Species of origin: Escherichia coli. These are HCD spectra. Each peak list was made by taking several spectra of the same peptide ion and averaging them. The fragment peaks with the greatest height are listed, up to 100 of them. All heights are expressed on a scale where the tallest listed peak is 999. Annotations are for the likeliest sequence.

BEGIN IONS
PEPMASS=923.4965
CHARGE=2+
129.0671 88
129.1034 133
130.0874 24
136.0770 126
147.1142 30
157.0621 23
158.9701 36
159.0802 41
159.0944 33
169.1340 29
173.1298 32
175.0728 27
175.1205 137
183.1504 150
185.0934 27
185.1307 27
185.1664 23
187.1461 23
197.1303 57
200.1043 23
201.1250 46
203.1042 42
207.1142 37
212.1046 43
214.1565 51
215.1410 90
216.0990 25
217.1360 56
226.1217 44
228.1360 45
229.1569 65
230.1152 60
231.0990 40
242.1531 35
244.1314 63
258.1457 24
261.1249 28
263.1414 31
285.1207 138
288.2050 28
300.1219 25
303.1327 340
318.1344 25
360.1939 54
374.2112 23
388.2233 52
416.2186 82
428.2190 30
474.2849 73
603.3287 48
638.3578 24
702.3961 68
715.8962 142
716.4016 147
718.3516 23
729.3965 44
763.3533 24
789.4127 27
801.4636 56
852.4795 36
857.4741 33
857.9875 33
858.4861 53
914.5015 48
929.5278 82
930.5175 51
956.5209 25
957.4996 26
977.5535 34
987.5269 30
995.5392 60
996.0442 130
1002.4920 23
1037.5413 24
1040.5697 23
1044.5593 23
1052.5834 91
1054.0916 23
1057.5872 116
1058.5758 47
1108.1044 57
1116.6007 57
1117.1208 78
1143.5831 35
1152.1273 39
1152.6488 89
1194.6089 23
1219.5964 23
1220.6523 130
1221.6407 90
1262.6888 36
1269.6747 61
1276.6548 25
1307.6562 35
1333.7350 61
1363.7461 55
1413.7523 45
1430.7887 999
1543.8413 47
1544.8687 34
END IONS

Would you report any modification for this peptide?
Nope.

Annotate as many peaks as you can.
y1 +R 175.1205; y2 +I 288.2050; y3 +W 474.2849; y4 +E 603.3287; y5 +V 702.3961; y6 +V 801.4636; y7 +Q 929.5278; y8 +Q 1057.5872; y9 +Y 1220.6523; y10 +L 1333.7350; y11 +P 1430.7887; y11^2+ 715.8962; b2 +SS 175.0728; b3 +Q 303.1327; b4 +I 416.2186; b7 +PLY 789.4127; y8-17 1040.5697; y11-17 1413.7523; b2-18 157.0621; b3-18 285.1207; a4 388.2233; precursor-18^2+ 914.5015; QI-28 internal 214.1565; SQ internal 216.0990; QV internal 228.1360; QI internal 242.1531; PLY internal 374.2112; PLYQQV internal 729.3965; immonium Y 136.0770; immonium W 159.0944; y11^2+ 13C 716.4016; y7 13C 930.5175; y8 13C 1058.5758; y9 13C 1221.6407

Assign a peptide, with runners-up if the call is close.
SSQIPLYQQVVEWIR
Certainty: very strong, 99%

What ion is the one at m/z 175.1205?
Ion y1 is the peak at m/z 175.1205: the last residue (R), charge 1+.

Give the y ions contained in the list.
y1, y2, y3, y4, y5, y6, y7, y8, y9, y10 and y11.

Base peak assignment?
Identity of m/z 1430.7887: y11 - the last 11 residues (PLYQQVVEWIR), charge 1+.